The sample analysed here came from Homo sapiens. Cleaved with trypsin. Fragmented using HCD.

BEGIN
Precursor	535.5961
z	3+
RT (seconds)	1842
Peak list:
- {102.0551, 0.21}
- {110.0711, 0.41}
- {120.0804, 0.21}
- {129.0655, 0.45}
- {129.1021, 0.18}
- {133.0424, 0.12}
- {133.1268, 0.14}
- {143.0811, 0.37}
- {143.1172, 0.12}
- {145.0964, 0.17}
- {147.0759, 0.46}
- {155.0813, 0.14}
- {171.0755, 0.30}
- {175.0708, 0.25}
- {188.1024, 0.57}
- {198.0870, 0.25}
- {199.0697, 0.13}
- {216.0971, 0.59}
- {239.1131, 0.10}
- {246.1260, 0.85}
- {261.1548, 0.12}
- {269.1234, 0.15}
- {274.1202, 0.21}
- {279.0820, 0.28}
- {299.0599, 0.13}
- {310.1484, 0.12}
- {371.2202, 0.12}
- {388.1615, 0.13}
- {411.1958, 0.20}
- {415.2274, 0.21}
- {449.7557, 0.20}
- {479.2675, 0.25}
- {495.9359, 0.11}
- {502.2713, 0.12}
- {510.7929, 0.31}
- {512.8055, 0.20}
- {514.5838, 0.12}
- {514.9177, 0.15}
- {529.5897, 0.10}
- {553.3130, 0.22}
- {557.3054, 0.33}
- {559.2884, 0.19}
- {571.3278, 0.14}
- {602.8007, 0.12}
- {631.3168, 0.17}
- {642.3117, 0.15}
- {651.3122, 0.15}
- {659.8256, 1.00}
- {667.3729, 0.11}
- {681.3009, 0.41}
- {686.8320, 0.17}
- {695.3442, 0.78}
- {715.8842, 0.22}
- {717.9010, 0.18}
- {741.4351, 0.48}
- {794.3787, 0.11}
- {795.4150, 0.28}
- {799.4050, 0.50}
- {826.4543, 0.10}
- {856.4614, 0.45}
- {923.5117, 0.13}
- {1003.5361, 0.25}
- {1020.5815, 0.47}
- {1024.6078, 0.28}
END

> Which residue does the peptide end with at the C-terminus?
K, lysine.

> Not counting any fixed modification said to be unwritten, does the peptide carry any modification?
No.

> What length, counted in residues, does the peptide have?
Number of residues: 16.

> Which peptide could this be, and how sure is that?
{"NTAGGSNFDGLRPNGK": "firm"}

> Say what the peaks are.
imm. F 120.0804, y1-H2O 129.1021, a2 188.1024, b2-H2O 198.0870, b2-NH3 199.0697, b2 216.0971, b3-H2O 269.1234, y7 2+ 371.2202, y4 415.2274, y9 2+ 502.2713, prec-H2O 3+ 529.5897, y10 2+ 559.2884, y5 571.3278, y11 2+ 602.8007, y12 2+ 631.3168, y13-NH3 2+ 651.3122, y13 2+ 659.8256, y14-NH3 2+ 686.8320, y14 2+ 695.3442, y7 741.4351, y8 856.4614, y9 1003.5361